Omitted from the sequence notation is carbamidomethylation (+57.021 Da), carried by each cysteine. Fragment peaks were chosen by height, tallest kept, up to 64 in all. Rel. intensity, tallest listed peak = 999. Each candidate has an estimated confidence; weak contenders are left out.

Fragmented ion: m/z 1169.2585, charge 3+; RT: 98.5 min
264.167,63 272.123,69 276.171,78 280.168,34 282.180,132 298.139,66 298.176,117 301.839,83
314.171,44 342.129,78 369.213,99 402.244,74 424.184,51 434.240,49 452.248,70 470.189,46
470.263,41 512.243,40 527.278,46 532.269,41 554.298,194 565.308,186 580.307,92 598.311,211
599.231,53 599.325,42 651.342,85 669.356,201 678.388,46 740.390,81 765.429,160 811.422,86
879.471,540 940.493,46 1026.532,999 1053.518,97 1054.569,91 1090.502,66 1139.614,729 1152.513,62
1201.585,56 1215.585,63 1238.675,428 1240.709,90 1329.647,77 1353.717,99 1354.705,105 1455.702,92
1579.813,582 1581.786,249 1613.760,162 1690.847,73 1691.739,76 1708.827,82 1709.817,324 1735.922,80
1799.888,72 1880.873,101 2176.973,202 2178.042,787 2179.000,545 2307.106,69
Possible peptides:
1. APISTQAAAELFKPAEGDEPEDVLFNSLYNLR: 99%
Modifications: none
Chemical formula: C157H241N39O52
Matched intensity: 68%
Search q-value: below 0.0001
Source protein: 3-hydroxyisobutyryl-CoA hydrolase (SMACR_02624, A0A8S9A3M2)
Protein positions: 44-75
Neutral mass: 3504.754 Da
Order not shown by the fragments: A1-I3, E10-K13, P14-E16, G17-D18, P20-E21, N30-R32
What each peak is: 1026.532 y8 | 2178.042 y19 | 1139.614 y9 | 1579.813 y13 | 879.471 y7 | 1238.675 y10 | 598.311 b6 | 669.356 b7 | 565.308 y4 | 765.429 y6 | 282.180 b3 | 298.176 PIS internal | 1880.873 y16 | 369.213 b4 | 1353.717 y11 | 580.307 b6-18 | 811.422 b9 | 651.342 b7-18 | 1708.827 y14 | 740.390 b8 | 276.171 FK internal | 342.129 DEP internal | 402.244 y3 | 1690.847 y14-18 | 452.248 b5-18 | 272.123 AAE internal | 298.139 PAE internal | 264.167 b3-18 | 599.231 PAEGDE internal | 678.388 y5 | 470.189 PAEGD internal | 527.278 PISTQ internal | 314.171 AEL internal | 470.263 b5

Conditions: The origin of the sample is Sordaria macrospora. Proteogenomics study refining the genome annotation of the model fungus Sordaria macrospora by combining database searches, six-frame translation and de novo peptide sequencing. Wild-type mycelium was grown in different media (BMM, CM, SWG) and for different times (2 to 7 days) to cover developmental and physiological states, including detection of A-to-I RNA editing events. Experimental condition: strain: R19027 (wild type); genotype: wild type; genome: PRJNA391581; material: mycelium; time: 7 days; medium: BMM liquid medium; method: trypsin digestion, pH 8. Proteins were proteolysed with trypsin.